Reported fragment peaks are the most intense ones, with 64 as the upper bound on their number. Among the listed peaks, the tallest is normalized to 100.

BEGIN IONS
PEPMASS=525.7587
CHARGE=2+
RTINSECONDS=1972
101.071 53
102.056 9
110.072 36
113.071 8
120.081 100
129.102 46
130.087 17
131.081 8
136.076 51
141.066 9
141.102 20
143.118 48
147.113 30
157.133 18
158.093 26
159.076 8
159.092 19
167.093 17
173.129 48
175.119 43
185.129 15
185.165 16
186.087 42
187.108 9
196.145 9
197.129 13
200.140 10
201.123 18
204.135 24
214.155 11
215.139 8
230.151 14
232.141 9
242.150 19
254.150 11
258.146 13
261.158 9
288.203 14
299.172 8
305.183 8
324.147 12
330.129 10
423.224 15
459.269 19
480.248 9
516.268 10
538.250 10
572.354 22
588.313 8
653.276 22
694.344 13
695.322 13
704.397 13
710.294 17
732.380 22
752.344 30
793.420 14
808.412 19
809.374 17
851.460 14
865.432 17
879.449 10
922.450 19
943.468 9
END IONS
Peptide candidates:
  (cam)-AGLVDDFEK | 0.85
  something else | 0.15
Calculated mass: 1049.5029 Da | Mass error: -0.1 ppm | Explained intensity: 37% | Bond coverage: 7 of 8 | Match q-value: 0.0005 | Taxon: Equus caballus | Measured neutral mass: 1049.503 Da
Peak assignments:
* 147.11 = y1
* 423.22 = y3
* 538.25 = y4
* 653.28 = y5
* 752.34 = y6
* 865.43 = y7
* 922.45 = y8
* 186.09 = b2
* 299.17 = b3
* 129.10 = y1-H2O
* 130.09 = y1-NH3
* 258.15 = y2-H2O
* 101.07 = a1
* 158.09 = a2
* 330.13 = internal VDD
* 102.06 = immonium E
* 120.08 = immonium F

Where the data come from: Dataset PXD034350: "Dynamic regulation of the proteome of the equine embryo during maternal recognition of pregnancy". Material from Equus caballus was analysed. Experimental condition: material: embryo (conceptus). The proteins were cleaved with trypsin. Acquired on Q Exactive HF with HCD.